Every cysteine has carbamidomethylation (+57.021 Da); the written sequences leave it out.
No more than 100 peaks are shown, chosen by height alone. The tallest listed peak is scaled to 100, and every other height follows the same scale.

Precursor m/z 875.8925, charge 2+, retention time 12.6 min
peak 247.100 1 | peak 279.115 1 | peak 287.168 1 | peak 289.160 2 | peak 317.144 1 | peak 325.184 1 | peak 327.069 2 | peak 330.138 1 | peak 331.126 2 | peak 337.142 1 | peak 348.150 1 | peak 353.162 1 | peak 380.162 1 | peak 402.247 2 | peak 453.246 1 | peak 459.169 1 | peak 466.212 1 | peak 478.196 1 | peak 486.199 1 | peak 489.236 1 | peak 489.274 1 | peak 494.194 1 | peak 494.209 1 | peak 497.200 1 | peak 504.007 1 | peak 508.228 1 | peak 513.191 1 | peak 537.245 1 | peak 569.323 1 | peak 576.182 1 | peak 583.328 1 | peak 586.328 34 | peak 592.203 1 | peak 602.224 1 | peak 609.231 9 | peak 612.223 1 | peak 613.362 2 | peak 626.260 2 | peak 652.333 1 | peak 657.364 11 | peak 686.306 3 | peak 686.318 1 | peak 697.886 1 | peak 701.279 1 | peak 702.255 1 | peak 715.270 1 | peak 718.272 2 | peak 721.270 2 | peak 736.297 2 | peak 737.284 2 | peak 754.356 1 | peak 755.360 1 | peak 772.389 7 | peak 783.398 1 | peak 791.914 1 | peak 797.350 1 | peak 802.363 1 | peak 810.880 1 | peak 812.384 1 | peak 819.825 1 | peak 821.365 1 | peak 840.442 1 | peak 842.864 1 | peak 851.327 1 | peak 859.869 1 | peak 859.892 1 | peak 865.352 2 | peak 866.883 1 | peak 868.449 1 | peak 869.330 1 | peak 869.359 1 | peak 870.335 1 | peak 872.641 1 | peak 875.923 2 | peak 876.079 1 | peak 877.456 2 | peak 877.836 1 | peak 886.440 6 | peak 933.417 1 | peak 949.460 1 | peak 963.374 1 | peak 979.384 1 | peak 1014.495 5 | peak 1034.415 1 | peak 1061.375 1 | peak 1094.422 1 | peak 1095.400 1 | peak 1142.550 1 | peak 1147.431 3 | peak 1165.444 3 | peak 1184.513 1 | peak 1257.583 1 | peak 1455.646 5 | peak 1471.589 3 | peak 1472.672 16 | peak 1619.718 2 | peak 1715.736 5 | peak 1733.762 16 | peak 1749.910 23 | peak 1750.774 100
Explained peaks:
parent: 1750.774
y5: 586.328
y13: 1472.672
y6: 657.364
b5: 609.231
y7: 772.389
y8: 886.440
y9: 1014.495
y13-NH3: 1455.646
b10: 1165.444
b10-H2O: 1147.431
b7: 865.352
y14: 1619.718
int TND: 331.126
y3: 402.247
y2: 289.160
b6: 737.284
y10: 1142.550
a4: 466.212
b9: 1094.422
y12++: 686.318
b3: 380.162
y11: 1257.583
b8: 979.384
b4: 494.209
y4: 489.274
b5-NH3: 592.203
parent-H2O++: 866.883
b2: 279.115
Putative peptide: MFTNDQQNDAPSLNR - 99%
Mods: none | Chemical formula: C71H111N23O27S | Monoisotopic mass: 1749.7740 Da | Precursor mass error: -2.1 ppm | Source protein: YD repeat protein (Amuc_1143, B2UR84) | Residues: 1-15 | Observed mass: 1749.770 Da | Residues the ladder does not order: N14-R15

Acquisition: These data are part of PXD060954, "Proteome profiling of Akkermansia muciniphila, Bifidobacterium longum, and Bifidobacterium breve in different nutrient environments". The sample analysed here came from Akkermansia muciniphila ATCC BAA-835. The sample: strain: ATCC BAA-835; treatment: monoculture; medium: BHI base medium; material: cell pellet; time: 24 h. Peptides were produced with trypsin as the protease. The measurements were made on timsTOF Pro.